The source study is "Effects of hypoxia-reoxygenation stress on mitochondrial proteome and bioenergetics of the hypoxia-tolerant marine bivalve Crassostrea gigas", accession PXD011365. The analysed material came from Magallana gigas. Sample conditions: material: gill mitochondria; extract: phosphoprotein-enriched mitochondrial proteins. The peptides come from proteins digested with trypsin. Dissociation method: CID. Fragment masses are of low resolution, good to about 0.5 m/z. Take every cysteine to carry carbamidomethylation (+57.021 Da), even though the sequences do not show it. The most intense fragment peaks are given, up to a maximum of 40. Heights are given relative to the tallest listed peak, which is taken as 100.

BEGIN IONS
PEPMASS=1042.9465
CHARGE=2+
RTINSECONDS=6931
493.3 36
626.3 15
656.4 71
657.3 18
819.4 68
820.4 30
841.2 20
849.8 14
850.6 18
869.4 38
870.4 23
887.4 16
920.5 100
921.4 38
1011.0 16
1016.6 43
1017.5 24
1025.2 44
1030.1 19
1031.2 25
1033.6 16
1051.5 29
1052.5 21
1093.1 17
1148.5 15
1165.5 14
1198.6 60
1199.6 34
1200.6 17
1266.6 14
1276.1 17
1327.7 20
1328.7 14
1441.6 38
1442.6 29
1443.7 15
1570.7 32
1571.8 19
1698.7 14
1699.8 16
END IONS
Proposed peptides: {"ESGIQENEFMTYYSQMK": 0.99}
Modified residues: none | Calculated mass: 2083.8867 Da | Precursor mass error: -4.0 ppm | Matched intensity: 72% | Backbone bonds with an ion: 10 of 16 | From protein: protein-tyrosine-phosphatase (A0A8W8MI26) | Location: 1675-1691 | Taxon: Magallana gigas | Measured neutral mass: 2083.878 Da
Peak identities: y4 (493.3); b6-18 (626.3); y5 (656.4); y5 M+1 (657.3); y6 (819.4); y6 M+1 (820.4); y13^2 (849.8); b8-18 (869.4); b8 (887.4); y7 (920.5); y7 M+1 (921.4); y8 (1051.5); y8 M+1 (1052.5); b10-17 (1148.5); b10 (1165.5); y9 (1198.6); y9 M+1 (1199.6); b11 (1266.6); y10 (1327.7); y10 M+1 (1328.7); y11 (1441.6); y11 M+1 (1442.6); y12 (1570.7); y12 M+1 (1571.8); y13 (1698.7); y13 M+1 (1699.8)